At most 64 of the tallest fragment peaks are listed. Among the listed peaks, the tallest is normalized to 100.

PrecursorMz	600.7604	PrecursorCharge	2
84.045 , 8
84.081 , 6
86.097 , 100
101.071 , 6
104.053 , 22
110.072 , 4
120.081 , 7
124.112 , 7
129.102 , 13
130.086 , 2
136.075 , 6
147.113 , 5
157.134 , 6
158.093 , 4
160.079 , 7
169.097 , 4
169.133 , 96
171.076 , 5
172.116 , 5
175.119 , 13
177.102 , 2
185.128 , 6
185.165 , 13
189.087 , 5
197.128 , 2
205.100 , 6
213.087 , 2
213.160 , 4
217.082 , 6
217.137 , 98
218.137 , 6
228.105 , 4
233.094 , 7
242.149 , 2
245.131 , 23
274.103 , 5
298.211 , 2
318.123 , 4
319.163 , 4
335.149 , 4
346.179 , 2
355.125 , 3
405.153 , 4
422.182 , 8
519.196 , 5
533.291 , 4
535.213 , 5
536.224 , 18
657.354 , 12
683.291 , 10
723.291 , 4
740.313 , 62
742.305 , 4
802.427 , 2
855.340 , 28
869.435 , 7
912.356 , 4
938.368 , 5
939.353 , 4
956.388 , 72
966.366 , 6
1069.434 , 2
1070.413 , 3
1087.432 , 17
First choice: LMTDGFNSC[+57.0215]R (low, 50%); or IMTDGFNSC[+57.0215]R (low, 50%)
Fragment ions (best match): y1 = 175.119 | y2 = 335.149 | y3 = 422.182 | y4 = 536.224 | y5 = 683.291 | y6 = 740.313 | y7 = 855.340 | y8 = 956.388 | y9 = 1087.432 | b2 = 245.131 | b3 = 346.179 | y1-NH3 = 158.093 | y2-NH3 = 318.123 | y3-NH3 = 405.153 | y4-NH3 = 519.196 | y6-NH3 = 723.291 | y8-NH3 = 939.353 | y9-H2O++ = 535.213 | a2 = 217.137 | internal TD-CO = 189.087 | internal MT-CO = 205.100 | internal TD = 217.082 | internal MT = 233.094 | internal TDG = 274.103 | immonium L/I = 86.097 | immonium M = 104.053 | immonium F = 120.081

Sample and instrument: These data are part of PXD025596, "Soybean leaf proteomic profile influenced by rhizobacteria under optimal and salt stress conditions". Sample species: Glycine max. Leaf protein extracted with a plant total protein kit after methanol/acetone washes, tryptic digestion, shotgun LC-MS/MS on Orbitrap, Mascot search against soybean RefSeq. Proteolytic enzyme: trypsin. The experiment used Q Exactive HF as its mass spectrometer.